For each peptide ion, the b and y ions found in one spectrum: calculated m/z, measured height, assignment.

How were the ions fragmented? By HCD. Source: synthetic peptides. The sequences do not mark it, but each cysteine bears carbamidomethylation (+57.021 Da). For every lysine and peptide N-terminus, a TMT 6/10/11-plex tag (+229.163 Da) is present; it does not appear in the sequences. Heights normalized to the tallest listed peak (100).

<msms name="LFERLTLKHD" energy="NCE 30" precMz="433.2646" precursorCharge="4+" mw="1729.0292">
<mz_array>134.045 271.104 314.684 343.254 371.226 388.237 421.750 444.779 487.318 490.323 495.303 533.005 551.845 619.365 628.362 694.398</mz_array>
<intensity_array>4 10 2 3 3 2 2 1 100 3 6 10 3 2 1 3</intensity_array>
<label>"y_1+" "y_2+" "y_3++" "b_1+" "y_4++" "b_4++" "y_5++" "b_5++" "b_8+++" "b_2+" "b_6++" "b_9+++" "b_7++" "b_3+" "y_3+" "y_9++"</label>
</msms>

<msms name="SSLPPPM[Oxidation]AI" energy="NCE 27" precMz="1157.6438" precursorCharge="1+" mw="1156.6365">
<mz_array>404.234 447.227 517.318 544.280 614.371 641.333 711.424 754.417 955.512 1026.549</mz_array>
<intensity_array>3 6 34 11 16 100 2 2 2 3</intensity_array>
<label>"b_2+" "y_4+" "b_3+" "y_5+" "b_4+" "y_6+" "b_5+" "y_7+" "b_7+" "b_8+"</label>
</msms>

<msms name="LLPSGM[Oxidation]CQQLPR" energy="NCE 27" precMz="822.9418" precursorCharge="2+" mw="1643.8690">
<mz_array>175.119 272.172 343.254 385.256 456.338 513.314 595.276 640.423 641.373 651.818 697.445 801.404 844.480 1005.460 1092.492 1189.545 1302.629 1373.712</mz_array>
<intensity_array>2 9 55 3 100 1 8 2 1 7 1 4 2 2 2 30 8 3</intensity_array>
<label>"y_1+" "y_2+" "b_1+" "y_3+" "b_2+" "y_4+" "y_10++" "b_4+" "y_5+" "y_11++" "b_5+" "y_6+" "b_6+" "y_8+" "y_9+" "y_10+" "y_11+" "b_10+"</label>
</msms>

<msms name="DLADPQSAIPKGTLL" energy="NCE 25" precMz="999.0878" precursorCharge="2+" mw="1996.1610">
<mz_array>345.197 458.281 529.318 644.345 677.419 797.964 826.475 826.993 857.566 869.457 876.998 933.540 956.489 970.650 1027.526 1041.687 1128.719 1140.610 1353.830 1468.857 1539.894</mz_array>
<intensity_array>6 6 8 100 1 8 3 2 44 3 8 16 2 5 6 2 3 20 35 2 1</intensity_array>
<label>"b_1+" "b_2+" "b_3+" "b_4+" "y_11++" "b_11++" "b_12++" "y_14++" "y_6+" "b_6+" "b_13++" "b_14++" "b_7+" "y_7+" "b_8+" "y_8+" "y_9+" "b_9+" "y_11+" "y_12+" "y_13+"</label>
</msms>

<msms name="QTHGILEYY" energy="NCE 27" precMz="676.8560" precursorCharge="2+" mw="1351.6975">
<mz_array>182.081 327.182 345.145 358.229 383.724 440.266 459.276 474.187 504.787 586.319 587.271 596.335 653.357 766.441 879.525 1008.568 1171.631</mz_array>
<intensity_array>4 18 11 1 29 29 2 1 100 29 1 8 9 20 12 15 1</intensity_array>
<label>"y_1+" "b_4++" "y_2+" "b_1+" "b_5++" "b_6++" "b_2+" "y_3+" "b_7++" "b_8++" "y_4+" "b_3+" "b_4+" "b_5+" "b_6+" "b_7+" "b_8+"</label>
</msms>

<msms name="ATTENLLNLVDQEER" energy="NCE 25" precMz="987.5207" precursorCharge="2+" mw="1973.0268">
<mz_array>175.119 301.207 304.162 402.255 433.204 503.303 561.263 632.345 676.290 746.388 775.358 859.472 888.442 972.556 1002.485 1086.599 1115.569 1199.683 1228.653 1298.752 1342.696 1413.779 1471.739 1541.837 1572.786 1670.880 1673.834 1799.922</mz_array>
<intensity_array>35 31 30 17 5 10 100 23 17 13 9 21 7 18 13 10 10 9 4 11 9 31 4 1 4 4 7 5</intensity_array>
<label>"y_1+" "b_1+" "y_2+" "b_2+" "y_3+" "b_3+" "y_4+" "b_4+" "y_5+" "b_5+" "y_6+" "b_6+" "y_7+" "b_7+" "y_8+" "b_8+" "y_9+" "b_9+" "y_10+" "b_10+" "y_11+" "b_11+" "y_12+" "b_12+" "y_13+" "b_13+" "y_14+" "b_14+"</label>
</msms>

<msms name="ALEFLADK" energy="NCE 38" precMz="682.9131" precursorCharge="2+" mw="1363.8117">
<mz_array>301.207 376.276 414.291 491.303 543.334 562.340 675.424 690.402 803.486 822.492 874.524 951.535 989.551 1064.619</mz_array>
<intensity_array>55 100 33 21 55 34 22 40 27 24 14 14 29 13</intensity_array>
<label>"b_1+" "y_1+" "b_2+" "y_2+" "b_3+" "y_3+" "y_4+" "b_4+" "b_5+" "y_5+" "b_6+" "y_6+" "b_7+" "y_7+"</label>
</msms>

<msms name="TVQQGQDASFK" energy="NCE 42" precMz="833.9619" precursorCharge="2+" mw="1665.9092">
<mz_array>331.218 376.276 430.286 523.344 558.345 610.376 681.413 686.403 743.425 796.440 871.484 924.499 981.520 986.510 1057.548 1109.579 1144.580 1237.637 1336.706</mz_array>
<intensity_array>100 52 59 29 48 27 45 19 10 13 7 6 16 26 7 4 5 3 3</intensity_array>
<label>"b_1+" "y_1+" "b_2+" "y_2+" "b_3+" "y_3+" "y_4+" "b_4+" "b_5+" "y_5+" "b_6+" "y_6+" "y_7+" "b_7+" "b_8+" "y_8+" "b_9+" "y_9+" "y_10+"</label>
</msms>

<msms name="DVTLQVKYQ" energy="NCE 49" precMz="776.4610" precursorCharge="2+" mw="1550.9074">
<mz_array>147.076 310.140 345.197 444.266 545.313 658.397 667.398 766.466 786.456 885.524</mz_array>
<intensity_array>2 2 100 32 42 15 4 1 14 2</intensity_array>
<label>"y_1+" "y_2+" "b_1+" "b_2+" "b_3+" "b_4+" "y_3+" "y_4+" "b_5+" "b_6+"</label>
</msms>